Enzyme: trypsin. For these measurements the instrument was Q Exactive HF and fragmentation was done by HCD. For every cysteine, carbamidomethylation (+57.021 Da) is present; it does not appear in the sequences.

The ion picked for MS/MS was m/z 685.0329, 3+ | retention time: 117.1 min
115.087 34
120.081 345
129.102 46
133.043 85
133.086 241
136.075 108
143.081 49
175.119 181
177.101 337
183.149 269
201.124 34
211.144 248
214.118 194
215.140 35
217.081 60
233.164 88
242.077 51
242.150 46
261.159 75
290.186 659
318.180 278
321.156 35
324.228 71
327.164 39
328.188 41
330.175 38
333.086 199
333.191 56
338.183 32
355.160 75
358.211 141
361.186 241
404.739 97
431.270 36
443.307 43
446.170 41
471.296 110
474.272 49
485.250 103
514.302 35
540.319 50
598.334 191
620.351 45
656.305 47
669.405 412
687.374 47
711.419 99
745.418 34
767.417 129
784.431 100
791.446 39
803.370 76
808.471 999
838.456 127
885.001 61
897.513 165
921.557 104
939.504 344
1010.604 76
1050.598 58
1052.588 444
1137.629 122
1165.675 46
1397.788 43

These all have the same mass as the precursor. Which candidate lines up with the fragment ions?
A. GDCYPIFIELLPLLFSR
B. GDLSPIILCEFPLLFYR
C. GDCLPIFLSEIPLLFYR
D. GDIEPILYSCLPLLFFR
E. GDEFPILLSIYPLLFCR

GDCLPIFLSEIPLLFYR, choice C. Compare the matched b and y ions: 2 for A, 7 for B, 15 for C, 1 for D and 1 for E.

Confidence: 99%
Marked peaks:
120.081	immonium F
133.043	immonium C(cam)
136.075	immonium Y
175.119	y_1
321.156	y_2-NH3
324.228	internal LPI
333.086	b_3
338.183	y_2
358.211	internal PIF
404.739	y_6(2+)
446.170	b_4
471.296	internal LPIF
485.250	y_3
598.334	y_4
656.305	b_6
687.374	internal PIFLSE
711.419	y_5
791.446	y_6-NH3
803.370	b_7
808.471	y_6
921.557	y_7
1050.598	y_8
1137.629	y_9
1397.788	y_11